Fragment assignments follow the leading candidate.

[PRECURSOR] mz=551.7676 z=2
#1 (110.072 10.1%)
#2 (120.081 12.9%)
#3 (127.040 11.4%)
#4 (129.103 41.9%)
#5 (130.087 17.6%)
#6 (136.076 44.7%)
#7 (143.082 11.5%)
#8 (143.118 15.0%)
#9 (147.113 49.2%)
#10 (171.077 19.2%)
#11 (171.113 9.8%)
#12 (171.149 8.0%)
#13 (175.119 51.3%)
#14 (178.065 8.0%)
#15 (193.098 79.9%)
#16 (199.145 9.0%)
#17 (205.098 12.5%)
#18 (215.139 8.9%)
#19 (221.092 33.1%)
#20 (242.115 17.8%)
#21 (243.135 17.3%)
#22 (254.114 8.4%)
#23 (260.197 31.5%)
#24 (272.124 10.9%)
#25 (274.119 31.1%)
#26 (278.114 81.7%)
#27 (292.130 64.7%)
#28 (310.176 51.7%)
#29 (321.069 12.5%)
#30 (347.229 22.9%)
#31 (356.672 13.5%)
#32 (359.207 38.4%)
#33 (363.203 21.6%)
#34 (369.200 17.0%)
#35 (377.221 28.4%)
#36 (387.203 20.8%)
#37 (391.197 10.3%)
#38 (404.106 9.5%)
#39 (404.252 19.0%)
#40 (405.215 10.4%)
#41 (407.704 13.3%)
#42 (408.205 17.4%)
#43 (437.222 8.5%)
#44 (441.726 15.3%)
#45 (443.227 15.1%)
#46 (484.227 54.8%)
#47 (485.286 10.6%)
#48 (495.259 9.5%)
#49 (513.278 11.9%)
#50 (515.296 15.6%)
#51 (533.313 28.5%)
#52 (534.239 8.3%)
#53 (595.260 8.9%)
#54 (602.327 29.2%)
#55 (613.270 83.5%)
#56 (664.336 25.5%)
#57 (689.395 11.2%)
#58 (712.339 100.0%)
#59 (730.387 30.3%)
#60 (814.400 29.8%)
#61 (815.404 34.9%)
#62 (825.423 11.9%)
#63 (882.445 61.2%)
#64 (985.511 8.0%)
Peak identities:
* 712.34 = y6
* 613.27 = y5
* 278.11 = b3
* 193.10 = a2
* 882.45 = y8
* 484.23 = y4
* 175.12 = y1
* 136.08 = immonium Y
* 221.09 = b2
* 363.20 = a4
* 441.73 = y8++
* 143.12 = internal GL-CO
* 356.67 = y6++
* 825.42 = y7
* 391.20 = b4
* 110.07 = immonium H
* 171.11 = internal GL
* 595.26 = y5-H2O
Best hit: GYGLVEGHDR
Conf.: secure, 99%
Formula: C47H71N15O16
Monoisotopic mass: 1101.5203 Da
Mass error: +0.3 ppm
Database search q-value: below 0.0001
Observed mass: 1101.521 Da

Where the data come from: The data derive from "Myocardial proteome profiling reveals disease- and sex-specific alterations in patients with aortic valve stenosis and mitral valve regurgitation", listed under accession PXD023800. The sample comes from Homo sapiens. Proteins were cut into peptides with trypsin. Fragmentation technique: HCD.